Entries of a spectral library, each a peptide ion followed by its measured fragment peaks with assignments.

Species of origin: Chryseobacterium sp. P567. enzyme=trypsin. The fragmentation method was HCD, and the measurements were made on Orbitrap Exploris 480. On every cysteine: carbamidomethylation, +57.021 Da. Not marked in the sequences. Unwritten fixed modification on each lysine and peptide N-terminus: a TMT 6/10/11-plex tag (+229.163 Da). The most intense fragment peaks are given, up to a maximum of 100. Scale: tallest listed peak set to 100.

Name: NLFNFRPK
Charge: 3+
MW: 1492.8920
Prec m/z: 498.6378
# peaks
(120.08 100%) (imm F)
(473.33 93%) (y2+)
(230.17 61%) (cleaved tag)
(376.28 60%) (y1+)
(669.89 58%)
(202.08 49%)
(361.21 32%)
(669.39 30%)
(136.08 25%)
(277.16 19%)
(457.30 17%) (b2+)
(225.20 17%)
(718.41 14%) (b4+)
(110.07 14%)
(467.28 13%)
(112.11 12%)
(596.36 12%)
(237.17 12%) (y2++)
(344.21 11%) (b1+)
(750.33 11%)
(257.16 10%)
(604.37 10%) (b3+)
(568.83 9%)
(621.29 8%)
(661.38 8%)
(511.29 8%) (b6++)
(1183.67 8%)
(333.21 8%)
(653.38 8%)
(539.34 7%)
(466.29 6%)
(567.33 6%) (y7-NH3++)
(540.30 6%)
(159.09 6%)
(273.21 5%)
(1185.66 5%)
(217.10 5%)
(624.35 5%)
(516.81 5%)
(588.28 5%)
(1181.65 5%)
(632.87 5%)
(744.44 5%)
(491.30 5%)
(262.12 5%)
(575.85 5%) (y7++)
(112.09 4%) (imm R-NH3)
(588.35 4%)
(253.19 4%)
(555.28 4%)
(490.32 4%)
(175.12 4%)
(115.09 4%)
(598.34 4%)
(436.71 4%)
(559.31 4%)
(133.04 4%)
(612.40 4%) (y3-NH3+)
(245.09 4%)
(492.25 4%)
(1004.55 4%) (b6-NH3+)
(248.18 4%)
(487.31 4%)
(193.10 3%)
(558.33 3%)
(1164.84 3%)
(429.30 3%) (a2+)
(310.21 3%)
(375.27 3%)
(660.88 3%)
(701.37 3%)
(577.29 3%)
(188.16 3%)
(199.11 3%)
(388.75 3%) (y4++)
(519.31 3%) (y6++)
(684.39 3%)
(332.12 3%)
(770.37 3%)
(229.17 3%)
(593.30 3%)
(1033.45 3%)
(292.67 3%)
(185.09 3%)
(141.10 3%)
(446.73 3%)
(235.11 3%)
(1015.44 3%)
(319.14 3%)
(377.24 3%)
(652.38 3%)
(615.85 3%)
(386.26 3%)
(546.27 3%)
(844.46 3%)
(517.23 3%)
(306.70 3%) (y3-NH3++)
(143.12 3%)
(442.17 3%)
(866.47 3%)
Certainty: 95%

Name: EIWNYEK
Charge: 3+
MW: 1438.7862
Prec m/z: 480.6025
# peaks
(136.08 100%) (imm Y)
(376.28 89%) (y1+)
(472.30 61%) (b2+)
(159.09 43%) (imm W)
(505.32 41%) (y2+)
(359.21 36%) (b1+)
(230.17 24%) (cleaved tag)
(772.42 23%) (b4+)
(658.38 19%) (b3+)
(668.38 18%) (y3+)
(458.26 15%)
(444.30 12%) (a2+)
(487.31 12%) (y2-H2O+)
(489.36 9%)
(187.09 9%)
(315.69 8%)
(529.29 7%)
(202.08 7%)
(110.07 6%)
(587.66 6%)
(630.38 6%) (a3+)
(643.36 6%)
(600.33 6%)
(828.41 5%)
(402.14 5%)
(119.05 5%)
(331.22 5%) (a1+)
(744.42 5%) (a4+)
(250.12 4%)
(170.06 4%)
(367.23 4%)
(375.27 4%)
(520.86 4%)
(329.69 4%)
(233.09 4%)
(120.08 4%)
(344.21 4%)
(475.34 3%)
(741.46 3%)
(714.37 3%)
(765.40 3%) (y4-NH3+)
(782.42 3%) (y4+)
(284.10 3%)
(558.35 3%)
(652.42 3%)
(265.12 3%) (YE-CO internal)
(261.09 3%)
(711.39 3%)
(802.42 2%)
(608.82 2%)
(759.47 2%)
(244.16 2%) (y2-H2O++)
(767.45 2%)
(229.09 2%)
(211.09 2%)
(430.26 2%)
(351.73 2%)
(633.04 2%)
(811.39 2%)
(541.32 2%)
(747.38 2%)
(156.08 2%)
(248.18 2%)
(359.25 2%) (y1-NH3+)
(557.35 2%)
(571.39 2%)
(590.37 2%)
(647.36 2%)
(672.43 2%)
(930.51 2%)
(501.29 2%)
(147.04 2%)
(587.32 2%)
(251.10 2%)
(419.17 2%)
(614.39 2%)
(331.25 2%)
(935.48 2%) (b5+)
(632.70 1%)
(586.37 1%)
(175.16 1%)
(414.71 1%)
(173.15 1%)
(433.30 1%)
(169.08 1%)
(265.15 1%)
(615.36 1%)
(489.32 1%)
(454.29 1%) (b2-H2O+)
(301.13 1%) (WN internal)
(553.83 1%)
(678.37 1%)
(222.65 1%)
(740.46 1%)
(360.17 1%)
(496.24 1%)
(293.11 1%) (YE internal)
(727.40 1%)
(184.07 1%)
(805.43 1%)
Certainty: 98%

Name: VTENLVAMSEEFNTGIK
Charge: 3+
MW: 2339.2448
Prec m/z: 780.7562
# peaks
(786.45 100%) (b5+)
(376.28 86%) (y1+)
(956.56 68%) (b7+)
(546.38 65%) (y3+)
(885.52 63%) (b6+)
(673.37 63%) (b4+)
(647.43 35%) (y4+)
(443.27 34%)
(761.47 30%) (y5+)
(230.17 28%) (cleaved tag)
(284.14 27%)
(393.73 26%)
(478.78 26%)
(120.08 25%) (imm F)
(908.54 20%) (y6+)
(489.36 20%) (y2+)
(1289.65 19%)
(1087.60 19%) (b8+)
(202.08 18%)
(110.07 18%)
(867.44 17%)
(1133.56 16%)
(217.08 16%) (SE internal)
(645.33 16%)
(701.87 15%)
(744.44 15%) (y5-NH3+)
(216.10 15%) (NT internal)
(397.22 15%)
(256.14 14%)
(346.12 13%) (SEE internal)
(1132.56 13%)
(313.11 11%)
(1004.50 11%)
(525.19 11%)
(644.83 11%)
(175.12 10%)
(559.33 10%) (b3+)
(1037.58 10%) (y7+)
(1288.65 9%)
(272.11 9%)
(542.22 9%)
(900.48 9%)
(891.52 9%) (y6-NH3+)
(502.75 9%)
(758.46 8%) (a5+)
(567.28 8%)
(796.40 8%)
(667.36 8%)
(136.08 8%)
(329.24 8%) (b1+)
(125.07 8%)
(195.08 7%)
(899.98 7%)
(159.09 7%)
(317.19 7%)
(743.46 7%) (y5-H2O+)
(758.91 7%)
(701.37 7%)
(1402.74 6%)
(199.07 6%) (SE-H2O internal)
(427.19 6%)
(753.45 6%)
(259.09 6%) (EE internal)
(1433.72 6%) (b11+ iso1)
(189.09 6%) (SE-CO internal)
(330.11 6%)
(1253.66 6%) (y9+)
(1174.64 6%) (b9+)
(1432.72 5%) (b11+)
(758.41 5%)
(553.32 5%)
(203.08 5%) (AM internal)
(616.82 5%)
(857.53 5%) (a6+)
(430.29 5%) (b2+)
(262.12 5%) (FN internal)
(497.20 5%)
(337.19 5%)
(198.09 5%) (NT-H2O internal)
(1303.68 5%) (b10+)
(365.15 5%)
(1020.56 5%) (y7-NH3+)
(566.78 5%)
(890.53 5%) (y6-H2O+)
(842.94 4%)
(629.42 4%) (y4-H2O+)
(201.07 4%)
(851.45 4%)
(1232.63 4%)
(1236.63 4%) (y9-NH3+)
(1156.63 4%) (b9-H2O+)
(1166.63 4%) (y8+)
(634.38 4%)
(372.23 4%) (y5-H2O++)
(175.09 4%) (AM-CO internal)
(416.26 4%)
(301.24 4%) (a1+)
(757.92 4%)
(1075.54 4%)
(1019.57 4%) (y7-H2O+)
Certainty: 99%

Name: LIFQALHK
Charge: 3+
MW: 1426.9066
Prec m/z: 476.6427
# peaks
(513.33 100%) (y2+)
(376.28 87%) (y1+)
(257.17 86%) (y2++)
(456.34 72%) (b2+)
(731.46 67%) (b4+)
(110.07 63%) (imm H)
(603.41 61%) (b3+)
(802.50 59%) (b5+)
(120.08 47%) (imm F)
(230.17 39%) (cleaved tag)
(626.42 24%) (y3+)
(343.25 22%) (b1+)
(697.46 17%) (y4+)
(620.43 16%)
(915.59 14%) (b6+)
(202.08 14%)
(774.51 9%) (a5+)
(703.47 9%) (a4+)
(313.71 8%) (y3++)
(276.13 8%) (FQ internal)
(635.90 7%)
(366.24 7%)
(156.08 6%)
(356.21 6%)
(302.21 6%)
(575.41 5%) (a3+)
(315.26 5%) (a1+)
(310.72 5%)
(248.17 4%)
(495.32 4%) (y2-H2O+)
(428.34 4%) (a2+)
(512.33 4%)
(251.15 4%) (LH internal)
(470.97 4%) (p-NH3+++)
(887.59 4%) (a6+)
(256.67 4%)
(785.47 4%) (b5-NH3+)
(165.10 3%)
(375.27 3%)
(757.48 3%)
(486.79 3%) (y6++)
(404.75 3%) (y5-NH3++)
(535.83 3%)
(730.46 3%)
(825.51 3%) (y5+)
(234.17 3%)
(386.26 3%)
(349.23 3%) (y4++)
(157.13 2%) (AL-CO internal)
(602.40 2%)
(355.21 2%)
(313.24 2%)
(898.56 2%) (b6-NH3+)
(330.27 2%)
(166.06 2%)
(972.58 2%) (y6+)
(455.33 2%)
(635.39 2%)
(543.34 2%) (y7++)
(223.16 2%) (LH-CO internal)
(248.18 2%)
(401.76 2%)
(347.17 2%) (FQA internal)
(185.13 2%) (AL internal)
(801.50 2%)
(808.49 2%) (y5-NH3+)
(870.56 2%)
(758.51 2%)
(359.25 2%) (y1-NH3+)
(404.26 2%)
(331.71 1%)
(229.17 1%)
(358.22 1%)
(605.33 1%)
(176.16 1%)
(526.83 1%) (b7++)
(237.17 1%)
(473.33 1%)
(470.64 1%) (p-H2O+++)
(296.19 1%)
(234.12 1%)
(200.10 1%) (QA internal)
(214.68 1%)
(188.16 1%)
(389.22 1%) (IFQ internal)
(331.25 1%)
(523.32 1%)
(322.19 1%) (ALH internal)
(540.33 1%)
(352.24 1%)
(469.28 1%)
Certainty: 99%

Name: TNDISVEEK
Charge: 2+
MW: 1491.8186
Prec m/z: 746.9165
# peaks
(560.29 100%) (b3+)
(230.17 77%) (cleaved tag)
(1335.70 77%)
(933.54 45%) (y6+)
(376.28 36%) (y1+)
(820.46 36%) (y5+)
(1334.70 32%)
(1338.71 27%)
(505.32 27%) (y2+)
(634.36 26%) (y3+)
(737.91 25%) (p-H2O++)
(760.40 23%) (b5+)
(988.51 23%) (b7+)
(673.37 22%) (b4+)
(202.08 20%)
(388.24 19%)
(1117.56 19%) (b8+)
(1263.66 18%)
(331.22 17%) (b1+)
(859.47 16%) (b6+)
(1162.61 15%) (y8+)
(301.21 15%)
(733.43 12%) (y4+)
(1317.68 11%)
(1135.57 10%)
(1048.57 9%) (y7+)
(445.26 8%) (b2+)
(303.22 8%) (a1+)
(176.16 8%)
(473.33 8%)
(175.16 8%)
(501.32 7%)
(173.15 6%)
(724.90 6%)
(273.21 6%)
(188.16 6%)
(488.30 5%)
(831.48 5%) (a6+)
(841.46 5%) (b6-H2O+)
(173.13 4%) (IS-CO internal)
(434.74 4%)
(360.24 4%)
(463.27 3%)
(960.52 3%) (a7+)
(559.29 3%)
(729.40 3%)
(778.41 3%)
(732.41 3%) (a5+)
(1145.60 3%) (y8-NH3+)
(348.24 3%)
(1300.67 3%)
(1089.56 3%) (a8+)
(148.41 3%)
(668.35 3%)
(287.19 3%)
(1316.68 3%)
(645.38 3%) (a4+)
(417.27 3%) (a2+)
(731.91 3%)
(723.91 3%)
(531.29 2%)
(742.39 2%) (b5-H2O+)
(943.53 2%)
(802.45 2%) (y5-H2O+)
(1299.66 2%)
(487.31 2%) (y2-H2O+)
(186.15 2%)
(418.21 2%)
(616.35 2%) (y3-H2O+)
(1134.58 2%)
(248.18 2%)
(915.53 2%) (y6-H2O+)
(462.29 2%)
(201.12 2%) (IS internal)
(477.32 2%)
(649.37 2%)
(716.40 2%) (y4-NH3+)
(330.27 2%)
(970.50 2%) (b7-H2O+)
(1245.65 2%)
(136.08 2%)
(483.31 2%)
(148.52 2%)
(516.26 2%)
(158.13 2%)
(820.36 1%)
(1305.66 1%)
(1030.56 1%) (y7-H2O+)
(543.26 1%) (b3-NH3+)
(148.75 1%)
(542.28 1%) (b3-H2O+)
(148.30 1%)
(505.27 1%)
(313.24 1%)
(776.42 1%)
(459.22 1%)
(427.25 1%) (b2-H2O+)
(488.26 1%)
(1117.41 1%)
(158.14 1%)
Certainty: 99%

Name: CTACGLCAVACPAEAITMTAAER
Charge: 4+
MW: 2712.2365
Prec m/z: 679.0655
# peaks
(779.34 100%) (b5+)
(133.04 73%) (imm C(cam))
(892.43 53%) (b6+)
(376.28 40%)
(547.28 40%) (y5+)
(298.14 30%) (PAE internal)
(175.12 29%) (y1+)
(728.46 28%)
(369.18 26%) (PAEA internal)
(727.46 26%)
(562.29 26%) (b3+)
(722.32 25%) (b4+)
(1261.63 25%) (y12+ iso1)
(1260.62 24%) (y12+)
(489.36 24%)
(230.17 24%) (cleaved tag)
(963.49 23%) (y9+)
(202.08 22%)
(331.14 21%) (CGL internal)
(232.07 21%)
(344.67 20%)
(169.10 19%)
(446.24 19%) (y4+)
(481.23 18%)
(657.42 17%)
(781.34 16%)
(853.77 16%)
(1092.53 16%) (y10+)
(491.25 15%) (b2+)
(516.74 15%)
(316.16 15%)
(656.42 15%)
(446.71 15%)
(827.53 14%)
(1123.49 14%) (b8+)
(143.12 14%)
(329.13 14%) (ACP internal)
(141.10 13%)
(545.28 13%)
(240.13 12%)
(204.08 12%)
(560.40 12%)
(1201.74 11%)
(864.43 10%) (a6+)
(826.52 10%)
(171.11 10%)
(814.60 10%)
(1052.45 10%) (b7+)
(676.43 9%)
(375.20 9%) (y3+)
(675.42 9%)
(400.16 9%) (ACPA internal)
(961.44 9%)
(1222.56 8%) (b9+)
(201.09 8%)
(526.73 8%)
(458.17 8%) (CPAE internal)
(281.65 8%)
(894.40 8%)
(174.05 8%)
(402.18 8%) (ACGL internal)
(390.17 8%)
(529.21 8%)
(157.10 8%)
(205.10 7%)
(562.75 7%)
(771.44 7%)
(116.02 7%)
(1164.58 7%) (y11+ iso1)
(1294.59 7%) (b10+ iso1)
(1202.72 6%)
(120.08 6%)
(303.15 6%)
(1293.60 6%) (b10+)
(527.38 6%)
(115.09 6%)
(1163.57 6%) (y11+)
(870.51 6%)
(631.31 6%)
(390.20 6%) (b1+)
(966.53 6%)
(244.09 5%)
(1200.71 5%)
(272.12 5%) (AEA internal)
(588.43 5%)
(447.21 5%)
(215.05 5%)
(157.13 5%)
(358.17 5%) (y3-NH3+)
(611.78 5%)
(136.08 5%)
(1203.74 5%)
(329.24 5%)
(428.31 5%)
(853.44 5%)
(667.39 5%)
(233.09 5%)
(694.32 5%) (a4+)
(718.72 5%)
(145.06 4%)
Certainty: 99%